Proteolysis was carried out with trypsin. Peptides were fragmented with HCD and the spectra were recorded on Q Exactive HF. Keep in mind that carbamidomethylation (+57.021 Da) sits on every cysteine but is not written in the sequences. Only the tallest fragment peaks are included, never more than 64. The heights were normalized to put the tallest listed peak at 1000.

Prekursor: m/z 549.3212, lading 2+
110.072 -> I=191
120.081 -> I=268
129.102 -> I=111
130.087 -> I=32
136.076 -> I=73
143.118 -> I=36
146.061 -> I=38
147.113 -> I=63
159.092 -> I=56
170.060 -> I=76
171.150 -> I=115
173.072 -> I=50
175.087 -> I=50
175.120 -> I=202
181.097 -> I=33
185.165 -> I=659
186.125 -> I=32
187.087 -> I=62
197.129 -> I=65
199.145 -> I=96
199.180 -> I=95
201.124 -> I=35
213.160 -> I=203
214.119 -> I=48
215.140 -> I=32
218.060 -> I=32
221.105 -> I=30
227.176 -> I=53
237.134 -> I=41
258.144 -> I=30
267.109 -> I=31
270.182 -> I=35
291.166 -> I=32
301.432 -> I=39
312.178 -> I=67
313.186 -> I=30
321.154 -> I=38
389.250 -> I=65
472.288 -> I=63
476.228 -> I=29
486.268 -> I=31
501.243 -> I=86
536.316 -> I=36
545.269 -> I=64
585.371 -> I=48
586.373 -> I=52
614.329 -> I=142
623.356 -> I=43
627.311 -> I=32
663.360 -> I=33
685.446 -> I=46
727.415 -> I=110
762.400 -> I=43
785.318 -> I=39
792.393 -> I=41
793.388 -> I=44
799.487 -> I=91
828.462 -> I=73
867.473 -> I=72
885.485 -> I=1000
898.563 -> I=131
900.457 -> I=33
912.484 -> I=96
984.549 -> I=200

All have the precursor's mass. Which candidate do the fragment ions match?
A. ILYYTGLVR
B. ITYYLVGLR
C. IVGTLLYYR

Candidate C. The number of matched b and y ions is 3 for A, 3 for B and 9 for C.

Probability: 0.99
Annotated peaks: 885.485: y7, 185.165: a2, 213.160: b2, 175.120: y1, 984.549: y8, 614.329: y4, 727.415: y5, 199.180: internal LL-CO, 501.243: y3, 136.076: imm Y, 828.462: y6, 867.473: y7-H2O, 197.129: internal TL-H2O, 227.176: internal LL, 321.154: y2-NH3, 270.182: b3, 215.140: internal TL, 258.144: internal VGT